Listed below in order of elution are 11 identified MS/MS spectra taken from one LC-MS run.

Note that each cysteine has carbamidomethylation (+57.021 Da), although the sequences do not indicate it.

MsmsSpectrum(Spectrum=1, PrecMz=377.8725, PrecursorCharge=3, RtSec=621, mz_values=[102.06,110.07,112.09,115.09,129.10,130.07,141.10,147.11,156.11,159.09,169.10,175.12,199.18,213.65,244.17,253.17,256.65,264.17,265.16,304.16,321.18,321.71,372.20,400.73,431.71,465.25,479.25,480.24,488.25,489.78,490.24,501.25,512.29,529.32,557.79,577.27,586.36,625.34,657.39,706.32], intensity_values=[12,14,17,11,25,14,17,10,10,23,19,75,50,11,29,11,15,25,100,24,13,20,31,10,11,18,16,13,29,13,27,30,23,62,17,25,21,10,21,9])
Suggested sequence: LRRESWER, almost certain
Assigned peaks: {"102.06": "imm E", "112.09": "imm R-NH3", "159.09": "imm W", "175.12": "y1", "213.65": "b3^2", "253.17": "b2-NH3", "304.16": "y2", "372.20": "parent-NH3^3", "431.71": "y6^2", "479.25": "b7^2", "490.24": "y3", "501.25": "y7-NH3^2", "577.27": "y4", "625.34": "b5-NH3", "706.32": "y5"}

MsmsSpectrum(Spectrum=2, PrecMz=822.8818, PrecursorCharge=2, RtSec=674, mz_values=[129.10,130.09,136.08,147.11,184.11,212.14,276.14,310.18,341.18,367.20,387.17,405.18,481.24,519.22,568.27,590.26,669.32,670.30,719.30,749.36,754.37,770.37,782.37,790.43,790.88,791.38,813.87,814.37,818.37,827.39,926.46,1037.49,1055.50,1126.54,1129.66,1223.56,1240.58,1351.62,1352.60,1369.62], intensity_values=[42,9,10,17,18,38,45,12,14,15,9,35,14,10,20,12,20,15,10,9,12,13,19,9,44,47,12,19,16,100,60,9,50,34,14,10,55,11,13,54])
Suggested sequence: M[+15.9949]KENAEVGTTSNGYK, almost certain
Assigned peaks: {"129.10": "y1-H2O", "130.09": "y1-NH3", "136.08": "imm Y", "147.11": "y1", "212.14": "b2-CH4SO", "276.14": "b2", "310.18": "y2", "341.18": "b3-CH4SO", "367.20": "y3", "387.17": "b3-H2O", "405.18": "b3", "481.24": "y4", "519.22": "b4", "568.27": "y5", "590.26": "b5", "669.32": "y6", "719.30": "b6", "749.36": "y14^2", "754.37": "b7-CH4SO", "770.37": "y7", "790.88": "parent-CH4SO^2", "791.38": "parent-CH4SO^2 13C", "813.87": "parent-H2O^2", "814.37": "parent-NH3^2", "818.37": "b7", "827.39": "y8", "926.46": "y9", "1037.49": "y10-H2O", "1055.50": "y10", "1126.54": "y11", "1223.56": "y12-NH3", "1240.58": "y12", "1351.62": "y13-H2O", "1352.60": "y13-NH3", "1369.62": "y13"}

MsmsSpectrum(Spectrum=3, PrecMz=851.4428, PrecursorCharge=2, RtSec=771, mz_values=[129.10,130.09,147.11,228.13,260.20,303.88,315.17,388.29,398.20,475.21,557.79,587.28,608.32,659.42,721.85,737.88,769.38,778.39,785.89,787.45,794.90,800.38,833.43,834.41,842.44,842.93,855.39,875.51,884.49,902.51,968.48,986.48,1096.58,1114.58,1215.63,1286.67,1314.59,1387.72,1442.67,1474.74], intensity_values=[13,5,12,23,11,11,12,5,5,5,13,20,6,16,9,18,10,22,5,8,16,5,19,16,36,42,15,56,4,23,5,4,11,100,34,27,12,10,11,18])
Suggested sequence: INSTATPDQDRDKIK, almost certain
Assigned peaks: {"129.10": "y1-H2O", "130.09": "y1-NH3", "147.11": "y1", "228.13": "b2", "260.20": "y2", "315.17": "b3", "388.29": "y3", "398.20": "b4-H2O", "557.79": "y9^2", "608.32": "y10^2", "659.42": "y5", "721.85": "b13^2", "737.88": "y13^2", "769.38": "b14-H2O^2", "778.39": "b14^2", "785.89": "y14-H2O^2", "794.90": "y14^2", "800.38": "b8", "842.44": "parent-H2O^2", "842.93": "parent-NH3^2", "884.49": "y7-H2O", "902.51": "y7", "1096.58": "y9-H2O", "1114.58": "y9", "1215.63": "y10", "1286.67": "y11", "1314.59": "b12", "1387.72": "y12", "1442.67": "b13", "1474.74": "y13"}

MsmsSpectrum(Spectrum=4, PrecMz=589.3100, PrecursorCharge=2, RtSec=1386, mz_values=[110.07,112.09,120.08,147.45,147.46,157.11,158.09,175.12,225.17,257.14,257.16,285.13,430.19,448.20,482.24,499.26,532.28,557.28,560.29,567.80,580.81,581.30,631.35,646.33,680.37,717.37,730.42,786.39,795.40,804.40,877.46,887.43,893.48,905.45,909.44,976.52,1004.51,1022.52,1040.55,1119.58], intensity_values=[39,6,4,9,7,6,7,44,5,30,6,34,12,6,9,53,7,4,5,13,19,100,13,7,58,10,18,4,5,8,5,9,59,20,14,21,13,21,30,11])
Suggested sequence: HFYVVTAANR, almost certain
Assigned peaks: {"110.07": "imm H", "112.09": "imm R-NH3", "120.08": "imm F", "157.11": "y1-H2O", "158.09": "y1-NH3", "175.12": "y1", "257.14": "a2", "285.13": "b2", "430.19": "b3-H2O", "448.20": "b3", "532.28": "y5", "631.35": "y6", "646.33": "b5", "730.42": "y7", "893.48": "y8", "1040.55": "y9"}

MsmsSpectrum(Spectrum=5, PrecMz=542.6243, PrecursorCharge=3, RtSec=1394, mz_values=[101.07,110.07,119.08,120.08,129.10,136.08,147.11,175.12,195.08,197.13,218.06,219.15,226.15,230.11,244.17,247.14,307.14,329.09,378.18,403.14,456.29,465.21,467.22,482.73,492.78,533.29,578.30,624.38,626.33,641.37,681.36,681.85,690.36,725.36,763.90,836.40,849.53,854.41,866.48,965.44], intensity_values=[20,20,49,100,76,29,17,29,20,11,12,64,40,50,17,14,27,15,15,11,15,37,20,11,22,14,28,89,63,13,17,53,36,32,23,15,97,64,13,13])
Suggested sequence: VFQGCGQPKPAPALR, almost certain
Assigned peaks: {"101.07": "imm Q", "120.08": "imm F", "175.12": "y1", "218.06": "internal GC", "219.15": "a2", "226.15": "internal PK", "247.14": "b2", "403.14": "internal QGCG", "456.29": "y4", "624.38": "y6", "626.33": "y12^2", "681.85": "y13-NH3^2", "690.36": "y13^2", "763.90": "y14^2", "849.53": "y8"}

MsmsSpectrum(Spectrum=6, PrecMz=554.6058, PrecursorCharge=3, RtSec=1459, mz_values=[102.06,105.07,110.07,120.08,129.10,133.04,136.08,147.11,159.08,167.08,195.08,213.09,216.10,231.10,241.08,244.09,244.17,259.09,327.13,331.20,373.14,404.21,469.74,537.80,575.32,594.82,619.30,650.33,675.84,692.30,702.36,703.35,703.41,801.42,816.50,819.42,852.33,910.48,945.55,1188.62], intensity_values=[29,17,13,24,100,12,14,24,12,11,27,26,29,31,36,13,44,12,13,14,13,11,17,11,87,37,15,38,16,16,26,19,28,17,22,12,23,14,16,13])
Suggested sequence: EESQNEEIKPFSPK, almost certain
Assigned peaks: {"102.06": "a1", "120.08": "imm F", "129.10": "y1-H2O", "147.11": "y1", "216.10": "internal SQ", "231.10": "a2", "241.08": "b2-H2O", "244.09": "internal NE", "244.17": "y2", "259.09": "b2", "331.20": "y3", "373.14": "internal NEE", "537.80": "y9^2", "575.32": "y5", "594.82": "y10^2", "650.33": "y11-NH3^2", "702.36": "y12^2", "703.41": "y6", "816.50": "y7", "945.55": "y8", "1188.62": "y10"}

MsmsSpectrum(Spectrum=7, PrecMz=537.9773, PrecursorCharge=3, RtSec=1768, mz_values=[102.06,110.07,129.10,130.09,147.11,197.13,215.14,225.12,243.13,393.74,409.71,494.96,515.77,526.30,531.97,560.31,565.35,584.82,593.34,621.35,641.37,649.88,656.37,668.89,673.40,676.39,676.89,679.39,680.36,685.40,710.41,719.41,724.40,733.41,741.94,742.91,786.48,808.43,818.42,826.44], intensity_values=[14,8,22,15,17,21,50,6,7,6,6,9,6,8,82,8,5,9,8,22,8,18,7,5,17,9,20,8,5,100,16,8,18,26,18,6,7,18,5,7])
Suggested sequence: ELALRNELIRQEK, almost certain
Assigned peaks: {"102.06": "a1", "129.10": "y1-H2O", "130.09": "y1-NH3", "147.11": "y1", "215.14": "a2", "225.12": "b2-H2O", "243.13": "b2", "393.74": "y6^2", "494.96": "y12^3", "531.97": "parent-H2O^3", "560.31": "y4", "565.35": "b5-H2O", "584.82": "y9-NH3^2", "593.34": "y9^2", "641.37": "y10-NH3^2", "649.88": "y10^2", "656.37": "y5-NH3", "668.89": "b11^2", "673.40": "y5", "676.39": "y11-H2O^2", "676.89": "y11-NH3^2", "679.39": "b6-H2O", "685.40": "y11^2", "724.40": "b12-H2O^2", "733.41": "b12^2", "741.94": "y12^2", "786.48": "y6", "808.43": "b7-H2O", "826.44": "b7"}

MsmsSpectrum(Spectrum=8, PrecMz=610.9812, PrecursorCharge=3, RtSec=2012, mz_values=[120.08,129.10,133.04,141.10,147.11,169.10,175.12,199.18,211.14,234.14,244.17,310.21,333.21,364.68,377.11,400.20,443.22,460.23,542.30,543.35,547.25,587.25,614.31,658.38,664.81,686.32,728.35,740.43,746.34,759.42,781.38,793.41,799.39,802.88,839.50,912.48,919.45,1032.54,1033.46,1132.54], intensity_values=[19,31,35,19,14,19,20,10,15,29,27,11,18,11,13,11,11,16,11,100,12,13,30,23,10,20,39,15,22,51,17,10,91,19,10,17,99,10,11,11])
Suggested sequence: NAKEVGEAICTDPLVSK, almost certain
Assigned peaks: {"129.10": "y1-H2O", "133.04": "imm C(cam)", "147.11": "y1", "211.14": "internal PL", "234.14": "y2", "310.21": "internal PLV", "333.21": "y3", "364.68": "b7^2", "377.11": "internal CTD", "400.20": "b8^2", "443.22": "b4", "460.23": "y8^2", "542.30": "b5", "543.35": "y5", "658.38": "y6", "728.35": "b7", "759.42": "y7", "781.38": "b8-H2O", "799.39": "b8", "912.48": "b9", "919.45": "y8", "1032.54": "y9"}

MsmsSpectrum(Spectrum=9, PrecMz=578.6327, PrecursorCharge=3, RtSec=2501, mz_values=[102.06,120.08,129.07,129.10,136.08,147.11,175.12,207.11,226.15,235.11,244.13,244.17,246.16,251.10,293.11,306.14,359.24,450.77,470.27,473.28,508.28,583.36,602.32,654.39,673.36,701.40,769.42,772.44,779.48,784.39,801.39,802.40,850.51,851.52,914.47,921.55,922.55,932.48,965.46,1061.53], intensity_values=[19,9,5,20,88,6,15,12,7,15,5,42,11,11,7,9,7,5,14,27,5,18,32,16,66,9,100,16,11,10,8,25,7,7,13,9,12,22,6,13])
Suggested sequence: ARLELADYEAENLAR, almost certain
Assigned peaks: {"102.06": "imm E", "136.08": "imm Y", "175.12": "y1", "246.16": "y2", "293.11": "internal YE", "359.24": "y3", "470.27": "b4", "473.28": "y4", "583.36": "b5", "602.32": "y5", "654.39": "b6", "673.36": "y6", "769.42": "b7", "784.39": "y7-H2O", "802.40": "y7", "914.47": "b8-H2O", "932.48": "b8", "965.46": "y8", "1061.53": "b9"}
Probably co-isolated: YAAASLPPLPR (2+), giving b2 235.11, b3 306.14, y7 779.48, y8 850.51, y9 921.55

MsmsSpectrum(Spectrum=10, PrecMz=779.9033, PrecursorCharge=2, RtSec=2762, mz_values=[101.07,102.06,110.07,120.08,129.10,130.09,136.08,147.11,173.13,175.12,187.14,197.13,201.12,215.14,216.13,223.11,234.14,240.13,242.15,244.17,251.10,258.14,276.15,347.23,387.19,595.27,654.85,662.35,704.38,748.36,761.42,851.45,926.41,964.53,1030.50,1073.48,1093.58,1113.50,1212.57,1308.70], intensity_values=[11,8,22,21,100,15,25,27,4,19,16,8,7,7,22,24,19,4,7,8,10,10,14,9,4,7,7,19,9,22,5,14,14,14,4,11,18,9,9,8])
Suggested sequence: SYSKELFEEVISK, almost certain
Assigned peaks: {"102.06": "imm E", "120.08": "imm F", "129.10": "y1-H2O", "130.09": "y1-NH3", "136.08": "imm Y", "147.11": "y1", "173.13": "internal IS-CO", "201.12": "internal IS", "216.13": "y2-H2O", "223.11": "a2", "234.14": "y2", "240.13": "internal KE-H2O", "251.10": "b2", "258.14": "internal KE", "347.23": "y3", "595.27": "b5", "654.85": "y11^2", "704.38": "y6", "851.45": "y7", "964.53": "y8", "1093.58": "y9", "1113.50": "b9", "1212.57": "b10", "1308.70": "y11"}

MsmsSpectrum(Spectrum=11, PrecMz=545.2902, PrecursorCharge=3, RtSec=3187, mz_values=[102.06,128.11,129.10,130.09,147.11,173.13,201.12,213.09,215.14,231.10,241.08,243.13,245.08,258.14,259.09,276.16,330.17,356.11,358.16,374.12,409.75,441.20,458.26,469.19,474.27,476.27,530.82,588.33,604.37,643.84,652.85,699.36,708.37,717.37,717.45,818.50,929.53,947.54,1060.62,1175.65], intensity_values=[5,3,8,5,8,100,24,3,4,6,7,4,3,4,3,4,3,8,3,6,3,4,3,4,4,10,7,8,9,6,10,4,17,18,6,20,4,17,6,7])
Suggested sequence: SLEEDLETLKSLEK, almost certain
Assigned peaks: {"102.06": "imm E", "129.10": "y1-H2O", "130.09": "y1-NH3", "147.11": "y1", "173.13": "a2", "201.12": "b2", "213.09": "internal ET-H2O", "215.14": "internal TL", "231.10": "internal ET", "241.08": "internal EE-H2O", "243.13": "internal LE", "245.08": "internal ED", "258.14": "y2-H2O", "259.09": "internal EE", "276.16": "y2", "330.17": "b3", "356.11": "internal EED-H2O", "358.16": "internal EDL", "374.12": "internal EED", "409.75": "y7^2", "441.20": "b4-H2O", "458.26": "y4-H2O", "474.27": "y8^2", "476.27": "y4", "530.82": "y9^2", "588.33": "y10^2", "604.37": "y5", "643.84": "y11-H2O^2", "652.85": "y11^2", "708.37": "y12-H2O^2", "717.37": "y12^2", "717.45": "y6", "818.50": "y7", "929.53": "y8-H2O", "947.54": "y8", "1060.62": "y9", "1175.65": "y10"}

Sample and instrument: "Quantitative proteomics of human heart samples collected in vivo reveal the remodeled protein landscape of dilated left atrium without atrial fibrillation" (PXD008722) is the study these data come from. Sample organism: Homo sapiens. Recorded for this sample: material: right atrium biopsy; clinical group: mitral valve regurgitation; fraction: 1. Proteolytic enzyme: trypsin. For these measurements the instrument was Q Exactive and fragmentation was done by HCD.